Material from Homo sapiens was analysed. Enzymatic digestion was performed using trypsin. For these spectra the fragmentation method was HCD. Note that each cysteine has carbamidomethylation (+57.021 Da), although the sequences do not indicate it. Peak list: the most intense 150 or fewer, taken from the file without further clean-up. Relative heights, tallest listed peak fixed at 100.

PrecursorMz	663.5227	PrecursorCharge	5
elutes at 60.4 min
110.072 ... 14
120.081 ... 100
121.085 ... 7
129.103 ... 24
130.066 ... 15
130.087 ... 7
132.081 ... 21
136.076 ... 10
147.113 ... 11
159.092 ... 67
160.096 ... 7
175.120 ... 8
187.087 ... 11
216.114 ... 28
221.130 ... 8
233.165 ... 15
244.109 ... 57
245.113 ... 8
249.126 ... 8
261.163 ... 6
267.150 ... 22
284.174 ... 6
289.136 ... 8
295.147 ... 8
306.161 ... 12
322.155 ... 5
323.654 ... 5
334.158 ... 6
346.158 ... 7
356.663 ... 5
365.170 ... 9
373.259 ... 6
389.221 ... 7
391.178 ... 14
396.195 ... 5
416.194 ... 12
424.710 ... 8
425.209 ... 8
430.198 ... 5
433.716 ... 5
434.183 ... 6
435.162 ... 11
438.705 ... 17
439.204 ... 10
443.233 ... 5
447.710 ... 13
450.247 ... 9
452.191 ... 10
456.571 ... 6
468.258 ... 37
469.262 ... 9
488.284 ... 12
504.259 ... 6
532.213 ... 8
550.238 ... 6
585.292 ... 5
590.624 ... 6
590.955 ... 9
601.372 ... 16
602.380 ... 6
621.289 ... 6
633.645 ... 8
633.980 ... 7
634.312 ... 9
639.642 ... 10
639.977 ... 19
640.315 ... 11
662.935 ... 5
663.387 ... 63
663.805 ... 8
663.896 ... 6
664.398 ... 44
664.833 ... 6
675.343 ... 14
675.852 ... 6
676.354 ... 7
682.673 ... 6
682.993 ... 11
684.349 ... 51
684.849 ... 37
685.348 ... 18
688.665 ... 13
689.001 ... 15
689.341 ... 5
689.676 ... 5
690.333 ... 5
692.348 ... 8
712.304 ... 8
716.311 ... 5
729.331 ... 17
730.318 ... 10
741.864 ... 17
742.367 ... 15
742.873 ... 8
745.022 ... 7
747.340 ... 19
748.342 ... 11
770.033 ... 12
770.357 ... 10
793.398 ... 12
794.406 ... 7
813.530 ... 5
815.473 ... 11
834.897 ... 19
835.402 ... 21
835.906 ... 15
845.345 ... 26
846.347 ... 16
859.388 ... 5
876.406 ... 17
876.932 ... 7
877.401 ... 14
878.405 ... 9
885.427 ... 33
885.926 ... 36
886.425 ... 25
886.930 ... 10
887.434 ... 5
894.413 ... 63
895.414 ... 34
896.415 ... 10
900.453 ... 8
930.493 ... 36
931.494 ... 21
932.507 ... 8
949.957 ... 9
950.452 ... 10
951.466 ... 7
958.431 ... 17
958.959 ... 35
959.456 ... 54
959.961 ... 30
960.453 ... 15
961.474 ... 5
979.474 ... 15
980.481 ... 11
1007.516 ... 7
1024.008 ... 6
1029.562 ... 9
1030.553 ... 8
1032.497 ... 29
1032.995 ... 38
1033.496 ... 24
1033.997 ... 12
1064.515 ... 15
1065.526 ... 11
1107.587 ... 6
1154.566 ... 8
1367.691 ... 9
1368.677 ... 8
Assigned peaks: immonium H at 110.07, immonium F at 120.08, immonium F iso1 at 121.09, y1-H2O at 129.10, y1-NH3 at 130.09, immonium Y at 136.08, y1 at 147.11, immonium W at 159.09, immonium W iso1 at 160.10, internal GW-CO at 216.11, internal TF-CO at 221.13, internal FI-CO at 233.17, internal GW at 244.11, internal GW iso1 at 245.11, internal TF at 249.13, internal FI at 261.16, y2-NH3 at 267.15, y2 at 284.17, internal FF at 295.15, internal WF-CO at 306.16, b6(2+) at 323.65, internal WF at 334.16, b7-H2O(2+) at 365.17, internal PYK at 389.22, internal GWF at 391.18, internal FFT at 396.20, b4-H2O at 434.18, b4-NH3 at 435.16, b8-H2O(2+) at 438.71, b8-H2O(2+) iso1 at 439.20, internal PPTF at 443.23, b8(2+) at 447.71, y4-H2O at 450.25, b4 at 452.19, y11(3+) at 456.57, y4 at 468.26, y4 iso1 at 469.26, b9(2+) at 504.26, b5-NH3 at 532.21, y14(3+) at 590.62, y14(3+) iso1 at 590.96, y15(3+) at 639.64, y15(3+) iso1 at 639.98, y15(3+) iso2 at 640.32, y11-H2O(2+) at 675.34, y11(2+) at 684.35, y11(2+) iso1 at 684.85, y11(2+) iso2 at 685.35, y16(3+) at 688.67, y16(3+) iso1 at 689.00, y16(3+) iso2 at 689.34, y16(3+) iso3 at 689.68, b12-H2O(2+) at 690.33, y6 at 692.35, b7-H2O at 729.33, b7-NH3 at 730.32, y12(2+) at 741.86, y12(2+) iso1 at 742.37, y12(2+) iso2 at 742.87, b7 at 747.34, b7 iso1 at 748.34, y7 at 793.40, y7 iso1 at 794.41, y13(2+) at 834.90, y13(2+) iso1 at 835.40, y13(2+) iso2 at 835.91, b8-H2O at 876.41, y14(2+) at 885.43, y14(2+) iso1 at 885.93, y14(2+) iso2 at 886.43, y14(2+) iso3 at 886.93, b8 at 894.41, b8 iso1 at 895.41, b8 iso2 at 896.42, y15-H2O(2+) at 949.96, y15-H2O(2+) iso1 at 950.45, y15(2+) at 958.96, y15(2+) iso1 at 959.46, y15(2+) iso2 at 959.96, y8-H2O at 961.47, y8 at 979.47, y8 iso1 at 980.48, y16(2+) at 1032.50, y16(2+) iso1 at 1033.00, y16(2+) iso2 at 1033.50, y16(2+) iso3 at 1034.00, b10 at 1064.52, b10 iso1 at 1065.53, y9 at 1107.59, y11 at 1367.69
First choice: QGHEPPTFIGWFFTWDPYKWTSHPSHK
Assignment confidence: confident, 99%
Chemical formula: C161H209N39O39; Theoretical neutral mass: 3312.5570 Da; Matched intensity: 70%; Observed mass: 3312.577 Da; Residues whose order the peaks leave open: Q1-E4, P17-Y18, S22-H23, P24-S25